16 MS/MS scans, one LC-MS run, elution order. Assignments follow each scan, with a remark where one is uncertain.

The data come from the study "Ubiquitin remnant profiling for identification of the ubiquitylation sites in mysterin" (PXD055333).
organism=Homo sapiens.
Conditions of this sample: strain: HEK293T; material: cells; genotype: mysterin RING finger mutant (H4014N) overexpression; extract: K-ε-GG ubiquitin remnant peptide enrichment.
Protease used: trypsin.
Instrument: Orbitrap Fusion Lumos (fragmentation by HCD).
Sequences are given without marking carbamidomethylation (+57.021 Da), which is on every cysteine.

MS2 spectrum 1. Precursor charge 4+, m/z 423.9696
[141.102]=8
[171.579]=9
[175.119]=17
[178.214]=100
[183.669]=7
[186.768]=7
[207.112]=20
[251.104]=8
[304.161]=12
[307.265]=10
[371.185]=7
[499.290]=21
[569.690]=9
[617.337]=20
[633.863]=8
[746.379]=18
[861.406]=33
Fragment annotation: y1 at 175.119; y2 at 304.161; y4 at 617.337; y5 at 746.379; y6 at 861.406; b5 at 499.290
Candidate: KVVGDVAYDEAK(gg)ER
P(correct): 0.90
Share of listed intensity explained: 38% | Backbone bonds with an ion: 6 of 13 | From protein: C-1-tetrahydrofolate synthase, cytoplasmic (MTHFD1, P11586)

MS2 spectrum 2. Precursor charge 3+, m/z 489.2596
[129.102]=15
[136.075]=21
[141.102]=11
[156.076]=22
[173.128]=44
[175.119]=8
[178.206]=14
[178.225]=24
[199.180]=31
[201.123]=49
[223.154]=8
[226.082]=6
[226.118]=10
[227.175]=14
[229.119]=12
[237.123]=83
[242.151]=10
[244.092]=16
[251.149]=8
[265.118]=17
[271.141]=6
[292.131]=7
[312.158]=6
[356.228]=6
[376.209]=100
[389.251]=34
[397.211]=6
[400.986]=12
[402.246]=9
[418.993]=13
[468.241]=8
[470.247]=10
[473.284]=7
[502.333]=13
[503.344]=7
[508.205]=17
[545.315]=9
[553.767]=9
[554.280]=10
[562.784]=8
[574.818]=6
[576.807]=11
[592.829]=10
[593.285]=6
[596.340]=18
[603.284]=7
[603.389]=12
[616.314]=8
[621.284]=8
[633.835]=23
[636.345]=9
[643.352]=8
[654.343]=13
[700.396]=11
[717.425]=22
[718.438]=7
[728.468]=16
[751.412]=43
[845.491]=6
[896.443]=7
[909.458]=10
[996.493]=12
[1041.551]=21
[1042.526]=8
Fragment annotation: y2 at 389.251; y3 at 502.333; y4 at 603.389; y5 at 717.425; y6 at 845.491; b2 at 265.118; b4 at 508.205; b5 at 621.284; y1-H2O at 129.102; y5-NH3 at 700.396; y9-NH3^2 at 592.829; b5-H2O at 603.284; a2 at 237.123; imm. Y at 136.075
Candidate: TYQDIQNTIK(gg)K
P(correct): 0.95
Next best: TYQDIQNTIKK(gg) 0.05
Share of listed intensity explained: 27% | Backbone bonds with an ion: 7 of 10 | From protein: DNA-directed RNA polymerase II subunit RPB1 (POLR2A, P24928)

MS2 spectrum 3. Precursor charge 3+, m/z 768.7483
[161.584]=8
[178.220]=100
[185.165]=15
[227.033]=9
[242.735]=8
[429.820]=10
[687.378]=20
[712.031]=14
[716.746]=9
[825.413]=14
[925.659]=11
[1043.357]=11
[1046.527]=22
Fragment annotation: y7 at 687.378; y15^2 at 825.413; y18^2 at 1046.527; a2 at 185.165
Candidate: IVTVK(gg)TQAYQDQKPGTSGLR
P(correct): 0.55

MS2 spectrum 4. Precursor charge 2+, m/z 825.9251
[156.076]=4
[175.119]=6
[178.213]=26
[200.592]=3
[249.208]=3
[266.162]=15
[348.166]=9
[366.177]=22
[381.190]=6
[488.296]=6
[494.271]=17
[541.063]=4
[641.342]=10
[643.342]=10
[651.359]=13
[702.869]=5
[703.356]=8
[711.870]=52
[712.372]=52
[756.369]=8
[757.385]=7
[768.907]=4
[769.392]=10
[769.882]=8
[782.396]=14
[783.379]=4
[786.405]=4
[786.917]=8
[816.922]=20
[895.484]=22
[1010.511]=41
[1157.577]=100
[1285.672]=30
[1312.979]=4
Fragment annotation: y1 at 175.119; y3 at 488.296; y4 at 651.359; y5 at 782.396; y6 at 895.484; y7 at 1010.511; y8 at 1157.577; y9 at 1285.672; y9^2 at 643.342; y10^2 at 711.870; y11^2 at 769.392; b3 at 366.177; b4 at 494.271; b5 at 641.342; b6 at 756.369; y10-H2O^2 at 702.869; y10-NH3^2 at 703.356; b3-H2O at 348.166; precursor-H2O^2 at 816.922; internal HK at 266.162; internal DHK at 381.190; y10^2 iso1 at 712.372
Candidate: LDHKFDLMYAK(gg)R
P(correct): 0.99
Share of listed intensity explained: 86% | Backbone bonds with an ion: 10 of 11

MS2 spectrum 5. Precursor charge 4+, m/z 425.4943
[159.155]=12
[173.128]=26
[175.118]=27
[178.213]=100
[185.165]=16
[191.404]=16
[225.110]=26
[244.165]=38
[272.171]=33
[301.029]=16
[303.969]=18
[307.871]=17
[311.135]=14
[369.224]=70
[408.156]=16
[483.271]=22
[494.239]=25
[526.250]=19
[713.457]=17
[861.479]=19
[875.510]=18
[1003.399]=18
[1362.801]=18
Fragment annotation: y1 at 175.118; y2 at 272.171; y3 at 369.224; y4 at 483.271; b6 at 861.479
Candidate: VKEYK(gg)VEILNPPR
P(correct): 0.50
Next best: VK(gg)EYKVEILNPPR 0.40
From protein: Ubiquitin-like domain-containing CTD phosphatase 1 (UBLCP1, Q8WVY7)

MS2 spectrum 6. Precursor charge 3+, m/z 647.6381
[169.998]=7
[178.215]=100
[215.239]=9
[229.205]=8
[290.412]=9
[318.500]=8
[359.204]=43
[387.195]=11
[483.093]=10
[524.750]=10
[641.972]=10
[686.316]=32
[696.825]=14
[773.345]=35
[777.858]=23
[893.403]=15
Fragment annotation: y3 at 359.204; y6 at 686.316; y7 at 773.345; y9^2 at 524.750; y13^2 at 777.858; b3 at 387.195; b7 at 893.403; precursor-NH3^3 at 641.972
Candidate: SGK(gg)YDLDFKSPDDPSR
P(correct): 0.90
Share of listed intensity explained: 52% | Backbone bonds with an ion: 5 of 15 | From protein: Alpha-enolase (ENO1, P06733)

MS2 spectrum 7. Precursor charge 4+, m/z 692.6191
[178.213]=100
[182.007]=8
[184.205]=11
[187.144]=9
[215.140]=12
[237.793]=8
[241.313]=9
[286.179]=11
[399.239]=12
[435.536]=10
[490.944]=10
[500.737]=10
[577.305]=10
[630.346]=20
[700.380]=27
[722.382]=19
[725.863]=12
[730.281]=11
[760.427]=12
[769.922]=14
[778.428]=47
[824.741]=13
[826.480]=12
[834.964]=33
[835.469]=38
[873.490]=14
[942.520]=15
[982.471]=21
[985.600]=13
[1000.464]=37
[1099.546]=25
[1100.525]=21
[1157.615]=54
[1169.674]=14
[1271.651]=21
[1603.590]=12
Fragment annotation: y5 at 760.427; y10 at 1271.651; y11^2 at 700.380; y13^2 at 778.428; y14^2 at 834.964; b6 at 722.382; b8 at 1000.464; b8^2 at 500.737; b9 at 1099.546; y13-NH3^2 at 769.922; b8-H2O at 982.471; y14^2 iso1 at 835.469
Candidate: VKETTYYDVLGVKPNATQEELK(gg)K
P(correct): 0.40
Next best: VKETTYYDVLGVK(gg)PNATQEELKK 0.35; VKETTYYDVLGVKPNATQEELKK(gg) 0.15
From protein: DnaJ homolog subfamily A member 1 (DNAJA1, P31689)

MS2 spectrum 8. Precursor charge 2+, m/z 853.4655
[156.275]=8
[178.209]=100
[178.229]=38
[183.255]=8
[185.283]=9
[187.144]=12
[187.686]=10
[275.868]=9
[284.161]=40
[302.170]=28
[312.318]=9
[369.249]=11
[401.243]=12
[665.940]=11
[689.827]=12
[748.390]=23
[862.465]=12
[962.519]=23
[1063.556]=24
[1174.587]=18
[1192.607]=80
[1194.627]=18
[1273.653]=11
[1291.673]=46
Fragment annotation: y5 at 748.390; y7 at 962.519; y8 at 1063.556; y9 at 1192.607; y10 at 1291.673; b3 at 302.170; y9-H2O at 1174.587; y10-H2O at 1273.653; b3-H2O at 284.161; internal STLV at 401.243
Candidate: LSTLVETTLK(gg)ETEK
P(correct): 0.70
Next best: LSTLVETTLKETEK(gg) 0.20
From protein: Serine/threonine-protein phosphatase 5 (PPP5C, P53041)

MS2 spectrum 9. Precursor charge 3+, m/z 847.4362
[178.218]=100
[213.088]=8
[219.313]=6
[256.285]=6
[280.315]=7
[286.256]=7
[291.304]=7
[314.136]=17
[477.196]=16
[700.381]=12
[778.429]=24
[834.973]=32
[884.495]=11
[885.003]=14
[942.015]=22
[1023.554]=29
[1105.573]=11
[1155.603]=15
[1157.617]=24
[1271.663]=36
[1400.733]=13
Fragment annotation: y10 at 1271.663; y11^2 at 700.381; y13^2 at 778.429; y14^2 at 834.973; y15^2 at 884.495; y16^2 at 942.015; y17^2 at 1023.554; y19^2 at 1155.603; b2-H2O at 213.088; b3-H2O at 314.136; b4-H2O at 477.196; y15^2 iso1 at 885.003
Candidate: ETTYYDVLGVKPNATQEELK(gg)K
P(correct): 0.65
Next best: ETTYYDVLGVK(gg)PNATQEELKK 0.20; ETTYYDVLGVKPNATQEELKK(gg) 0.05
From protein: DnaJ homolog subfamily A member 1 (DNAJA1, P31689)

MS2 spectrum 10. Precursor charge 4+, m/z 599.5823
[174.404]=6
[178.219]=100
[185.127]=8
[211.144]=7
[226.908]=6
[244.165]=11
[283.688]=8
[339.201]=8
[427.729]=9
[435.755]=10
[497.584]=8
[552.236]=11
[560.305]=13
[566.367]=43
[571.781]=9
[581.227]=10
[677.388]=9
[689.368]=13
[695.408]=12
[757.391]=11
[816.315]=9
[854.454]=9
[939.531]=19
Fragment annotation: y2 at 244.165; y5 at 566.367; y5^2 at 283.688; y6 at 695.408; y8 at 939.531; y6-H2O^2 at 339.201
Candidate: K(gg)VEDAKIAILTCPFEPPKPK
P(correct): 0.45
Next best: KVEDAK(gg)IAILTCPFEPPKPK 0.15

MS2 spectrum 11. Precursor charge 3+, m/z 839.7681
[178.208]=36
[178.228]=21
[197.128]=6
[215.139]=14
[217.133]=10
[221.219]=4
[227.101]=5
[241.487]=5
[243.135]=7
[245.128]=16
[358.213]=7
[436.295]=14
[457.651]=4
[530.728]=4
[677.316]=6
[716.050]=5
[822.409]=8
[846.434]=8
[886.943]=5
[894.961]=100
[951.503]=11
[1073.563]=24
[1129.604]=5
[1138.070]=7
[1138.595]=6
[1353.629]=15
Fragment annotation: y10 at 1353.629; y10^2 at 677.316; y13^2 at 846.434; y14^2 at 894.961; y15^2 at 951.503; y17^2 at 1073.563; b2 at 243.135; a2 at 215.139; internal PF-CO at 217.133; internal EP at 227.101; internal PF at 245.128; internal PFL at 358.213; internal PPLK at 436.295
Candidate: EIEPFLPPLKPDYCVK(gg)QAMK
P(correct): 0.80
Next best: EIEPFLPPLKPDYCVKQAMK(gg) 0.10
From protein: Retinol dehydrogenase 10 (RDH10, Q8IZV5)

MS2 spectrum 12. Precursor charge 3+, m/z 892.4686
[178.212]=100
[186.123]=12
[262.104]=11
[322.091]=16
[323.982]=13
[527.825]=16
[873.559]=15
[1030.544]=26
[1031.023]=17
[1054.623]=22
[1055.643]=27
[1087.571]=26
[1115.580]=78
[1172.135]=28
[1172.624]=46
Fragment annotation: y8 at 1054.623; y8^2 at 527.825; y16^2 at 1030.544; y18^2 at 1115.580; y19^2 at 1172.135
Candidate: FGQLGLNDENDRYVPNLLK(gg)SLR
P(correct): 0.60

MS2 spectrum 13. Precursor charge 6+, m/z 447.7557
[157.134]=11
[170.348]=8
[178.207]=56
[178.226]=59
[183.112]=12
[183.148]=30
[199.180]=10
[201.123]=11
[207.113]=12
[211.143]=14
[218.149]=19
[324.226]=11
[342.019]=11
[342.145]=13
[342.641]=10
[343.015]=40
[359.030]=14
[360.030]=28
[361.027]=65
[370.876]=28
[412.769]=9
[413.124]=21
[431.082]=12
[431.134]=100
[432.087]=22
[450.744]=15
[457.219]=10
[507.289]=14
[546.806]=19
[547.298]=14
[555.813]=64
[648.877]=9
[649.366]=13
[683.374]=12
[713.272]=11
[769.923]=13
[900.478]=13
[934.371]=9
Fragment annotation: y2 at 218.149; y8 at 900.478; y8^2 at 450.744; y9^2 at 507.289; y10^2 at 555.813; y10^3 at 370.876; y13^2 at 769.923; b4 at 457.219; b6 at 683.374; y10-H2O^2 at 546.806; y10-NH3^2 at 547.298; b3-H2O at 342.145; a2 at 201.123; internal PLL at 324.226
Candidate: EVMPLLLAYLK(gg)SVPLGHTHHLAK
P(correct): 0.90
Share of listed intensity explained: 30% | Backbone bonds with an ion: 7 of 22 | From protein: Importin-4 (IPO4, Q8TEX9)

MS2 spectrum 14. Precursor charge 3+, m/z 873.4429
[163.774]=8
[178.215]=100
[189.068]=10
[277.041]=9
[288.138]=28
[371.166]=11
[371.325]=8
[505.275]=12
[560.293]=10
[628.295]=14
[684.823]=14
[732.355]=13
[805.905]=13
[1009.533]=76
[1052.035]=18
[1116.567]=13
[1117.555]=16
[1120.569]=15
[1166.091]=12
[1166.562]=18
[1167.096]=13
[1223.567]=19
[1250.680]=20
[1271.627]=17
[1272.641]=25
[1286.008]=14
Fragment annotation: y8 at 1009.533; y8^2 at 505.275; y10 at 1250.680; y16^2 at 1052.035; y17^2 at 1116.567; y18^2 at 1166.091; b2 at 189.068; b3 at 288.138; b11^2 at 684.823; y9-NH3 at 1120.569; y9-H2O^2 at 560.293; b12-H2O^2 at 732.355
Candidate: MGVVECAK(gg)HELLQPFNVLYEK
P(correct): 0.90
Share of listed intensity explained: 46% | Backbone bonds with an ion: 6 of 20 | From protein: Proliferation-associated protein 2G4 (PA2G4, Q9UQ80)

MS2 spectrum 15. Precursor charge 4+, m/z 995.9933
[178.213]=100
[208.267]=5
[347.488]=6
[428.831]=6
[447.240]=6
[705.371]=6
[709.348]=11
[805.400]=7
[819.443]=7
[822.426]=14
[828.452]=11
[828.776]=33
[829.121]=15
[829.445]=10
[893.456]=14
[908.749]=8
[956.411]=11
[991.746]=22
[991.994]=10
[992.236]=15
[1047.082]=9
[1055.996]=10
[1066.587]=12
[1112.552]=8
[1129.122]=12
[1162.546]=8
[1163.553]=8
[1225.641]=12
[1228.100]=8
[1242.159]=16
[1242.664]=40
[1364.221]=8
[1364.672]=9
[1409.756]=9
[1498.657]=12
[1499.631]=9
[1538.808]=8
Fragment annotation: y10 at 1225.641; y12 at 1409.756; y12^2 at 705.371; y13 at 1538.808; y14^2 at 819.443; y20^2 at 1242.159; y20^3 at 828.452; y22^2 at 1364.221; b6 at 709.348; b7 at 822.426; b8 at 893.456; b8^2 at 447.240; b13 at 1498.657; b7-NH3 at 805.400; b19-H2O^2 at 1163.553; precursor-NH3^4 at 991.746; precursor-NH3^4 iso1 at 991.994; y20^2 iso1 at 1242.664
Candidate: QAHLCVLASNCDEPMYVK(gg)LVEALCAEHQINLIK
P(correct): 0.90
Share of listed intensity explained: 43% | Backbone bonds with an ion: 9 of 32 | From protein: Small ribosomal subunit protein eS12 (RPS12, P25398)

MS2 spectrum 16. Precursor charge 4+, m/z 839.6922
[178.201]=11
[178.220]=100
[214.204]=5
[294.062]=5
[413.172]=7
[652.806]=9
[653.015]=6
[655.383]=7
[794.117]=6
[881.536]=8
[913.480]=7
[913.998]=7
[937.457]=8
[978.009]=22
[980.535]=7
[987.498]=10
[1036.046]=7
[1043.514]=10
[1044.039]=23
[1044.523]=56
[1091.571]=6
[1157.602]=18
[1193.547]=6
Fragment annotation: y9 at 987.498; y10 at 1044.523; y11 at 1157.602; b6 at 655.383; b8 at 881.536; b16^2 at 913.480; b17^2 at 978.009; b19-NH3^2 at 1091.571
Candidate: VADKIQLINNM(ox)LDKVNEMIIGGGM(ox)AFTFLK
P(correct): 0.55